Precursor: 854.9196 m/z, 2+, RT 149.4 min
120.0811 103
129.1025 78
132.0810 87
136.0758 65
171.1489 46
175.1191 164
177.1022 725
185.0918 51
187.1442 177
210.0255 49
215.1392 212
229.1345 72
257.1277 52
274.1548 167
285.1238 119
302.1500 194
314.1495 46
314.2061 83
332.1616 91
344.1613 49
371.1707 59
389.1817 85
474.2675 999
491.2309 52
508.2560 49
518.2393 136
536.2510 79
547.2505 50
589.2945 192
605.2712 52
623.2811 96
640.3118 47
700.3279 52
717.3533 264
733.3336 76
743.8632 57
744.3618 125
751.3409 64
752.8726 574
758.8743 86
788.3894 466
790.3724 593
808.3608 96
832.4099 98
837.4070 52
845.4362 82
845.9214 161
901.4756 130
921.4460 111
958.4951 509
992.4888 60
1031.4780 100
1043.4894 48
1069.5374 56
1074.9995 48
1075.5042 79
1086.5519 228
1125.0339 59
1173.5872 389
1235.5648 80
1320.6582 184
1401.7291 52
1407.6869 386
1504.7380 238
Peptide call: (cam)-FPSFSQGLAQDPTTR
How sure: toss-up, 60%
Could also be: other (toss-up, 40%)
Peak assignments: 120.0811 [imm(F)]; 175.1191 [y1+]; 177.1022 [a1+]; 185.0918 [int PS]; 274.1548 [a2+]; 302.1500 [b2+]; 314.1495 [int PSF-H2O]; 332.1616 [int PSF]; 371.1707 [b3-H2O+]; 389.1817 [b3+]; 474.2675 [y4+]; 508.2560 [a4+]; 518.2393 [b4-H2O+]; 536.2510 [b4+]; 547.2505 [int PSFSQ]; 589.2945 [y5+]; 605.2712 [b5-H2O+]; 623.2811 [b5+]; 700.3279 [y6-NH3+]; 717.3533 [y6+]; 733.3336 [b6-H2O+]; 743.8632 [y14-H2O++]; 744.3618 [y14-NH3++]; 751.3409 [b6+]; 752.8726 [y14++]; 788.3894 [y7+]; 808.3608 [b7+]; 901.4756 [y8+]; 921.4460 [b8+]; 958.4951 [y9+]; 992.4888 [b9+]; 1069.5374 [y10-NH3+]; 1086.5519 [y10+]; 1173.5872 [y11+]; 1235.5648 [b11+]; 1320.6582 [y12+]; 1407.6869 [y13+]; 1504.7380 [y14+]

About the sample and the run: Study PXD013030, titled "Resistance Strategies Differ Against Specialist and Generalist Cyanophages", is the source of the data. The sample: organism: Synechococcus; treatment: cyanophage infection. The digestion used trypsin. Spectra from Q Exactive, fragmentation method HCD.